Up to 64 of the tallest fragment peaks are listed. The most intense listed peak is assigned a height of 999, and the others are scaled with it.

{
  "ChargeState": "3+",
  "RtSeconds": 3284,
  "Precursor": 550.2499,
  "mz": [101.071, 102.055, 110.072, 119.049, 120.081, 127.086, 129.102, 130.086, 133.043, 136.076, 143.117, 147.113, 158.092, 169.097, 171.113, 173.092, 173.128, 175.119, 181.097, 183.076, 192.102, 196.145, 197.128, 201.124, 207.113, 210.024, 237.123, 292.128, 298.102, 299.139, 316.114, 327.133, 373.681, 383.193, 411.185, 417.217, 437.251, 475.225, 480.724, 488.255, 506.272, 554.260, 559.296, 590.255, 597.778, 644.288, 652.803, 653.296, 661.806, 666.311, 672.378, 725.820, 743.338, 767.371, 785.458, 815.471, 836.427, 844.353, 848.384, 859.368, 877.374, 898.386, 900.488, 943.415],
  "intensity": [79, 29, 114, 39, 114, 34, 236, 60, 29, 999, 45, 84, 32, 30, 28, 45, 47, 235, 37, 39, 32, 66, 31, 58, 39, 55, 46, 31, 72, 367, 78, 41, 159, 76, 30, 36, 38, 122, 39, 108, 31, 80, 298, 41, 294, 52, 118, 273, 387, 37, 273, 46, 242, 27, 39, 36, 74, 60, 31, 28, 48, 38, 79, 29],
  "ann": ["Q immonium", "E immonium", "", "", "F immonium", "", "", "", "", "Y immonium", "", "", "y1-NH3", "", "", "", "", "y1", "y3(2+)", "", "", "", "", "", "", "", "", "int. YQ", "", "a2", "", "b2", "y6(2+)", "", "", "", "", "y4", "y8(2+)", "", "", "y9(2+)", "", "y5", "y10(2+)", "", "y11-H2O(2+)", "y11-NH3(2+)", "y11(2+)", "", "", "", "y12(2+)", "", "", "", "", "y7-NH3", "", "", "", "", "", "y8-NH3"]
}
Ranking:
* YYQSFVDRDNGER	0.99
Formula: C71H101N21O25
Calculated mass: 1647.7277 Da
Intensity explained: 58%
Backbone bonds with an ion: 10 of 12
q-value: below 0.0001

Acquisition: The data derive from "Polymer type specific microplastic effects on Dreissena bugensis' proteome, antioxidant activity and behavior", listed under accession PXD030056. The sample under study is from Dreissena rostriformis bugensis. Recorded for this sample: material: digestive gland. The digestion used trypsin. Recorded on Q Exactive HF-X.